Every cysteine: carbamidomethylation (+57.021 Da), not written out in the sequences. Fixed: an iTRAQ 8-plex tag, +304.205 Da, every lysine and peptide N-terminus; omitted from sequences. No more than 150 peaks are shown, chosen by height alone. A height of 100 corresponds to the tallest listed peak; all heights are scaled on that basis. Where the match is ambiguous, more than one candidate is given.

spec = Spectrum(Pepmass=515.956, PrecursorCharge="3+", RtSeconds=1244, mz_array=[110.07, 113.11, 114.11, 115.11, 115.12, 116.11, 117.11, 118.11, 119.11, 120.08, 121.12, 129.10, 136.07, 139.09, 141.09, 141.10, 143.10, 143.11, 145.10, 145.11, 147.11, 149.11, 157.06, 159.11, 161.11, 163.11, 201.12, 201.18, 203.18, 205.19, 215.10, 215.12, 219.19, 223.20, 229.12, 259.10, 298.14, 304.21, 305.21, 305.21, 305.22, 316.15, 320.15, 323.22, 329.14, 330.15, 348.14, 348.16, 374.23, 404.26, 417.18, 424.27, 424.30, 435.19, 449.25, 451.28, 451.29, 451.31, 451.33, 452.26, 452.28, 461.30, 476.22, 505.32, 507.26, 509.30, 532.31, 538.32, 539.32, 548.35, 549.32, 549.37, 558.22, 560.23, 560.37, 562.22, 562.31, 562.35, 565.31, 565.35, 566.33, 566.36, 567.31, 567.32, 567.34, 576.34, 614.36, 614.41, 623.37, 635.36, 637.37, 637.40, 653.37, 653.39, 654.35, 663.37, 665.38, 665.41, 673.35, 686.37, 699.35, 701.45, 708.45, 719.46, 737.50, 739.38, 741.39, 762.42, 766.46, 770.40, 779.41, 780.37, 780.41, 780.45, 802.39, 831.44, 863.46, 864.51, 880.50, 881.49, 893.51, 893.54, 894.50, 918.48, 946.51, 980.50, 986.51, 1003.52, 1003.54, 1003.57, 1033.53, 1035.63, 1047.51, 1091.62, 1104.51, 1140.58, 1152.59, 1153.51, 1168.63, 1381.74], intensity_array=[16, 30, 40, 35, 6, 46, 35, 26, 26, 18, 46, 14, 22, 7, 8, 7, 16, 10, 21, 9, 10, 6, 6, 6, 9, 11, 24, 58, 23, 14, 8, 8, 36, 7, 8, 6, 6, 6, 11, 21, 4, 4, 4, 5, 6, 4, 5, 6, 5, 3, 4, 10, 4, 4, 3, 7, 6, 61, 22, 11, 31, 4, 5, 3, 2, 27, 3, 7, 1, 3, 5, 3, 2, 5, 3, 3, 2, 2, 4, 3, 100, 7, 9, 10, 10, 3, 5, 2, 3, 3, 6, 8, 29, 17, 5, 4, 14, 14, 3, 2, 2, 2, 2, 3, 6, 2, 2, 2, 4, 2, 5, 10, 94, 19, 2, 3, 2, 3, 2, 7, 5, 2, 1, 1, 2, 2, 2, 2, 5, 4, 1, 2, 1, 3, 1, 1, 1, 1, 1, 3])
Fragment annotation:
y(1) +K	451.31
y(3) +SD	653.37
y(4) +L	766.46
y(5) +D	881.49
b(1) +F	452.28
b(2) +G	509.30
b(3) +G	566.33
b(4) +V	665.38
b(5) +D	780.41
b(6) +L	893.51
b(7) +S	980.50
y(2)-NH3	549.32
y(3)-H2O	635.36
y(5)-H2O	863.46
b(5)-H2O	762.42
a(1)	424.30
a(3)	538.32
a(4)	637.40
int DLS-H2O	298.14
int DLS	316.15
int GGVD	329.14
cleaved tag	305.21
reporter	113.11
reporter	114.11
reporter	115.11
reporter	115.12
reporter	116.11
reporter	117.11
reporter	118.11
reporter	119.11
reporter	121.12
a(3) iso1	539.32
b(3) iso1	567.32
b(6) iso1	894.50
Candidate sequences: {"FGGVDLSDK": "very high, 99%"}
PTMs: only the fixed ones
Chemical formula: C55[13C]14H112N16[15N]2O21
Calculated mass: 1544.8660 Da
Share of listed intensity explained: 50%
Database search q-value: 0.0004
Residues whose order the peaks leave open: none

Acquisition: The sample was sourced from Arachis hypogaea. Conditions of this sample: run type: fraction series; material: shell; extract: high-pH reversed-phase peptide fraction; itraq channels: mixed treatment conditions. Digestion: trypsin. Spectrometer: TripleTOF 5600.